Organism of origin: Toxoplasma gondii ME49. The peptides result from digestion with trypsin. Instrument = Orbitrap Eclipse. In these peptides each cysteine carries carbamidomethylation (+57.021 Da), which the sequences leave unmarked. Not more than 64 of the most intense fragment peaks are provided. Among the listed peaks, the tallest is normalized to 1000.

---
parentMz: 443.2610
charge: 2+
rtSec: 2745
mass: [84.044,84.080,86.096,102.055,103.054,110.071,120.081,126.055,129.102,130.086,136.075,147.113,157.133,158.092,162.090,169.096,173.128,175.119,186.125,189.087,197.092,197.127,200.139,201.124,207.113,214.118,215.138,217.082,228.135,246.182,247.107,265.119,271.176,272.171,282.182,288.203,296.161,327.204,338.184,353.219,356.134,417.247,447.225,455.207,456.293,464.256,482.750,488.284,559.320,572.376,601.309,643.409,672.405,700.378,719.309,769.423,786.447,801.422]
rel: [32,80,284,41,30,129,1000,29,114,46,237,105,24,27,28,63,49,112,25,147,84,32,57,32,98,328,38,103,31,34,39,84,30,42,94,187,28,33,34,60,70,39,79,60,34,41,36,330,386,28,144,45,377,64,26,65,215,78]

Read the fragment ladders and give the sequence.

The precursor appears at m/z 443.2610 with charge 2+; its neutral mass is 884.507 Da.

The y-ion series, read from the C-terminus, with a start of 19.018 (water plus a proton):
y1 175.119: +156.101 = R
y2 288.203: +113.084 = L/I
y3 417.247: +129.044 = E
y4 488.284: +71.037 = A
y5 559.320: +71.036 = A
y6 672.405: +113.085 = L/I
y7 786.447: +114.042 = N
How far from the last y ion to MH+? 99.07 = V

b series, reading in from the N-terminus, initial value a proton (1.007):
b2 214.118: +213.111 = a gap that fits G + R, or N + V (order open)
b3 327.204: +113.086 = L/I

Record: peptide VNLAAELR, matched; mass 884.508 Da, calculated. The mass differences alone cannot distinguish L from I.

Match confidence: very high
Fragment matches:
mz,ion
84.044,imm E-H2O
86.096,imm L/I
102.055,imm E
158.092,y1-NH3
175.119,y1
186.125,a2
197.092,b2-NH3
200.139,int(NL-CO)
214.118,b2
228.135,int(NL)
271.176,y2-NH3
288.203,y2
327.204,b3
417.247,y3
488.284,y4
559.320,y5
672.405,y6
769.423,y7-NH3
786.447,y7